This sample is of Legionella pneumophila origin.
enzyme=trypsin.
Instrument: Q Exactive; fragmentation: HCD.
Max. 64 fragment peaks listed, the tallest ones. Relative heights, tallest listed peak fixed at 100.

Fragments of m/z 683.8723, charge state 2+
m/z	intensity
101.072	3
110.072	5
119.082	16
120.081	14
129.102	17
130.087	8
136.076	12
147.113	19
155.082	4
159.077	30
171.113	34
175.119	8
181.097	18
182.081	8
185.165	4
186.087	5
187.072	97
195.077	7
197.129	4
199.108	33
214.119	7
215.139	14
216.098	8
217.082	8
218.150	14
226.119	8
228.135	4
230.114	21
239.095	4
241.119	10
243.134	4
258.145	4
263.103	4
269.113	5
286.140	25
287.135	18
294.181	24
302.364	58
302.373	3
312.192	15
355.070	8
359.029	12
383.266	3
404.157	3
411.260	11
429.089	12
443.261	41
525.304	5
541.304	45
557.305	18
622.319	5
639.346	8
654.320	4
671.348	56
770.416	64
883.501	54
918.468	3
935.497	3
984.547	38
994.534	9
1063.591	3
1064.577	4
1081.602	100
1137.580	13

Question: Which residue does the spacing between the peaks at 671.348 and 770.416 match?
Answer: The gap comes to 99.068. The residue that fits is valine (V), residue mass 99.068.

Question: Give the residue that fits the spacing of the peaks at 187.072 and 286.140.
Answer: The residue mass of valine (V) is 99.068, which matches the gap of 99.068.

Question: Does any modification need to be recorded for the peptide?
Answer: No reportable modification.

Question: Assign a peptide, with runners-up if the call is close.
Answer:
1. DAVPTLVNNPQAK [0.99]

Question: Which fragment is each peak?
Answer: 101.072 imm. Q, 129.102 y1-H2O, 130.087 y1-NH3, 147.113 y1, 159.077 a2, 171.113 int AV, 181.097 int PT-H2O, 187.072 b2, 197.129 int VP, 199.108 int PT, 214.119 int VN, 215.139 int TL, 218.150 y2, 226.119 int PQ, 258.145 a3, 286.140 b3, 294.181 int PTL-H2O, 312.192 int PTL, 411.260 int VPTL, 443.261 y4, 525.304 int PTLVN, 541.304 y10^2, 557.305 y5, 639.346 int PTLVNN, 654.320 y6-NH3, 671.348 y6, 770.416 y7, 883.501 y8, 984.547 y9, 1063.591 y10-H2O, 1064.577 y10-NH3, 1081.602 y10

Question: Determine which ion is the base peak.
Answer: The signal at m/z 1081.602 is annotated y10: the last 10 residues (PTLVNNPQAK), charge 1+.

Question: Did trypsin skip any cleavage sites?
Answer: No missed cleavages.

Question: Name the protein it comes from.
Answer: Lpg2879 family Dot/Icm T4SS effector (I8Y58_001869, A0AAN5R5I6), residues 64 to 76 (shared; other genes: 4).